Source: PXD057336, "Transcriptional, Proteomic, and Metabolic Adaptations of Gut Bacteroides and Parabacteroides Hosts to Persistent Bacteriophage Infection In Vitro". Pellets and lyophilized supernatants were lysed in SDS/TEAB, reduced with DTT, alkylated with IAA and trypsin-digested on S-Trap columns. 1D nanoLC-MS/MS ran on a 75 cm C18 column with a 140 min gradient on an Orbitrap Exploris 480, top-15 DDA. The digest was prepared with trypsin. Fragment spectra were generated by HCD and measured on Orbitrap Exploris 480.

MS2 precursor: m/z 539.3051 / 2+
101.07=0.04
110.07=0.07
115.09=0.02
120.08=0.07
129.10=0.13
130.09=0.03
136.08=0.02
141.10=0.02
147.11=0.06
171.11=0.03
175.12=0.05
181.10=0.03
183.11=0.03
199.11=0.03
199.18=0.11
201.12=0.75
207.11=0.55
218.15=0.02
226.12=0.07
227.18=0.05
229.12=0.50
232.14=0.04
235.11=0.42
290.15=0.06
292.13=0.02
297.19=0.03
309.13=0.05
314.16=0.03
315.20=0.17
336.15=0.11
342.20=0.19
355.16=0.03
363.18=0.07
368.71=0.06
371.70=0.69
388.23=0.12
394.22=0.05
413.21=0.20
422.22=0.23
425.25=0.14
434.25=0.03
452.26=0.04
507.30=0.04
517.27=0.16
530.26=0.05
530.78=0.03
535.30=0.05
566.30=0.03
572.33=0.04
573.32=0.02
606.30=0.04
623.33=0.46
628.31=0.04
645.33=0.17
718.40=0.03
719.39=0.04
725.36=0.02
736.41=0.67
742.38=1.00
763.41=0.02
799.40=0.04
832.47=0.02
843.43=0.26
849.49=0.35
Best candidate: DIILGNHPAK (prob. 99%)
Modified residues: none | Calculated monoisotopic mass: 1076.5978 Da | Error: -2.0 ppm | Backbone bonds with an ion: 8 of 9 | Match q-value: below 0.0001
Labelled peaks: y1 = 147.11, y2 = 218.15, y3 = 315.20, y4 = 452.26, y5 = 566.30, y6 = 623.33, y7 = 736.41, y7^2+ = 368.71, y8 = 849.49, y8^2+ = 425.25, b2 = 229.12, b3 = 342.20, b7 = 763.41, y1-18 = 129.10, y1-17 = 130.09, y6-17 = 606.30, y8-17 = 832.47, b8-17 = 843.43, b8-17^2+ = 422.22, a2 = 201.12, LG internal = 171.11, II-28 internal = 199.18, II internal = 227.18, Imm-H = 110.07